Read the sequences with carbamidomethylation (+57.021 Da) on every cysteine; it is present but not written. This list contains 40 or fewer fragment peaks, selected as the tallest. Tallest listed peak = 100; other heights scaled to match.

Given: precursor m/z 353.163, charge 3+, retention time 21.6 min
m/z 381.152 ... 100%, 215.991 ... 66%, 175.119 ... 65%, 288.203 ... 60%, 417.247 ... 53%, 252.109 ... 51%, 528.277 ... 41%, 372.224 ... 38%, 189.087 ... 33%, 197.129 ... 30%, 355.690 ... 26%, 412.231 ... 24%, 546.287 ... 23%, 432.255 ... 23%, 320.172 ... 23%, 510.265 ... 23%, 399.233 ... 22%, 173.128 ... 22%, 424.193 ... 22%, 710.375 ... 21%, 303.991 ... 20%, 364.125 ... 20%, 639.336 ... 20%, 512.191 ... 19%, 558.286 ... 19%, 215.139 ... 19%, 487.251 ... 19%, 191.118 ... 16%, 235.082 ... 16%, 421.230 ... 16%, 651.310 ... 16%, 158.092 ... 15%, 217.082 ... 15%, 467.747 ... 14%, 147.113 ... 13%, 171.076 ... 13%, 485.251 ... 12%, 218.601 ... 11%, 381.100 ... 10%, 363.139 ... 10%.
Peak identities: 175.119: y1 | 288.203: y2 | 417.247: y3 | 546.287: y4 | 252.109: b2 | 381.152: b3 | 512.191: b4 | 158.092: y1-NH3 | 399.233: y3-H2O | 528.277: y4-H2O | 235.082: b2-NH3 | 363.139: b3-H2O | 364.125: b3-NH3
Top hit: NHEMEEIR
Probability: 99%
Modifications: none
Theoretical neutral mass: 1056.4658 Da
Intensity explained: 46%
Bonds covered: 6 of 7
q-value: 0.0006
Protein match: Structural maintenance of chromosomes protein 1A (SMC1A, O97593)
Protein's organism: Bos taurus
Residues whose order the peaks leave open: N1-H2

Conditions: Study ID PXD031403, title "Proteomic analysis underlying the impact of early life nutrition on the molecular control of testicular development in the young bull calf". This sample is of Bos taurus origin. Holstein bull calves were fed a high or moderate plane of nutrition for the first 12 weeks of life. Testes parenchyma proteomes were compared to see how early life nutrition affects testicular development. Sample details: material: testes parenchyma. The digesting enzyme was trypsin. Spectra were acquired by HCD fragmentation; the instrument was Q Exactive.